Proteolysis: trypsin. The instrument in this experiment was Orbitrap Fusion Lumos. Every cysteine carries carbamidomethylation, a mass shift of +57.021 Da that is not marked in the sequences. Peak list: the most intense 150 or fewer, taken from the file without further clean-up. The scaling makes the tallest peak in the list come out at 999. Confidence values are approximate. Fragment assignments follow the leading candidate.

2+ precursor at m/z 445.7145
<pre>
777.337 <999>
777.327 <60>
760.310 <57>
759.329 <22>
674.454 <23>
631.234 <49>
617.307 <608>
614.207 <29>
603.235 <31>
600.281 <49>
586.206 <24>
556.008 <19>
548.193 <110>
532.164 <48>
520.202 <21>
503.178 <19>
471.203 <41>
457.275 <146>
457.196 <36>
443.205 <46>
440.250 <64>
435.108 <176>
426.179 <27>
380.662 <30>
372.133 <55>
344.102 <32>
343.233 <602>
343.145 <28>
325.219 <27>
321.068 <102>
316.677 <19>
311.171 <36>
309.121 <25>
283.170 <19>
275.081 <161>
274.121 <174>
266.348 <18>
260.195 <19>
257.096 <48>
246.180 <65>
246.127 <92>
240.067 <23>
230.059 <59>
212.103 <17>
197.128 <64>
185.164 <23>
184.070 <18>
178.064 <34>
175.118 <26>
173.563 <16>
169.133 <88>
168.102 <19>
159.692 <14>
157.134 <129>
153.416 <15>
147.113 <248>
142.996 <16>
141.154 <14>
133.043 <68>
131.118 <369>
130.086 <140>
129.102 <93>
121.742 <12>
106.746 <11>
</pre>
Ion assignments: 147.11 (y1 +K); 246.18 (y2 +V); 343.23 (y3 +P); 457.28 (y4 +N); 617.31 (y5 +C); 777.34 (y6 +C); 274.12 (b2 +LC); 548.19 (b4 +CN); 129.10 (y1-H2O); 130.09 (y1-NH3); 440.25 (y4-NH3); 600.28 (y5-NH3); 760.31 (y6-NH3); 380.66 (y6-NH3²⁺); 246.13 (a2); 520.20 (a4); 169.13 (int PV-CO); 197.13 (int PV); 212.10 (int NP); 275.08 (int CN); 311.17 (int NPV); 321.07 (int CC); 372.13 (int CNP); 435.11 (int CCN); 471.20 (int CNPV); 532.16 (int CCNP); 133.04 (immonium C(cam))
Candidate: LCCNPVK [very strong, 99%]
PTMs: only the fixed ones; Chemical formula: C36H63N11O11S2; Calculated mass: 889.4150 Da; Error: -0.6 ppm; Share of listed intensity explained: 75%; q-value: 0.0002; Order not shown by the fragments: none